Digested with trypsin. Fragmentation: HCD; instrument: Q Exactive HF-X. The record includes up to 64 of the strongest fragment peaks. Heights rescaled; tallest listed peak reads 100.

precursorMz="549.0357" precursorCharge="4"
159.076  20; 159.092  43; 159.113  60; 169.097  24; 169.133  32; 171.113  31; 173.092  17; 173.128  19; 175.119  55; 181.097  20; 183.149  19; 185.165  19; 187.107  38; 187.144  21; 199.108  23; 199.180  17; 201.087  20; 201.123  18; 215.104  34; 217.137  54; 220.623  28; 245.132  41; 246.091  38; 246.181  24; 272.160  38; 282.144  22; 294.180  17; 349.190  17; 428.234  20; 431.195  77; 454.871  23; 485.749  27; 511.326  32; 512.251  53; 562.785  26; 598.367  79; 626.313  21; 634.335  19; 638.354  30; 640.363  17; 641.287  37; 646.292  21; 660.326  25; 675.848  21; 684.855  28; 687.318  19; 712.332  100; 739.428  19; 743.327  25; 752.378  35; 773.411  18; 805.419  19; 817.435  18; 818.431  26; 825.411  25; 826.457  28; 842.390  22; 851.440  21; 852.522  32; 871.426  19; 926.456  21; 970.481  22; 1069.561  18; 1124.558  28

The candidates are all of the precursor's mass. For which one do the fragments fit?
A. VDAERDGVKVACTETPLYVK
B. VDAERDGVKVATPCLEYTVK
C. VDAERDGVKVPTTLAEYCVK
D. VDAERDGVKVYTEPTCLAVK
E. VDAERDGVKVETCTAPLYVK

Which one? C, VDAERDGVKVPTTLAEYCVK. For the b and y ions, the match counts are 9 for A, 9 for B, 17 for C, 11 for D and 9 for E.

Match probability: 99%
Annotation:
* 187.107 = a2
* 215.104 = b2
* 246.181 = y2
* 349.190 = y3
* 485.749 = b9²⁺
* 512.251 = y4
* 562.785 = y10²⁺
* 634.335 = b12²⁺
* 641.287 = y5
* 675.848 = b13-H2O²⁺
* 684.855 = b13²⁺
* 712.332 = y6
* 743.327 = b7
* 825.411 = y7
* 842.390 = b8
* 926.456 = y8
* 970.481 = b9
* 1069.561 = b10
* 1124.558 = y10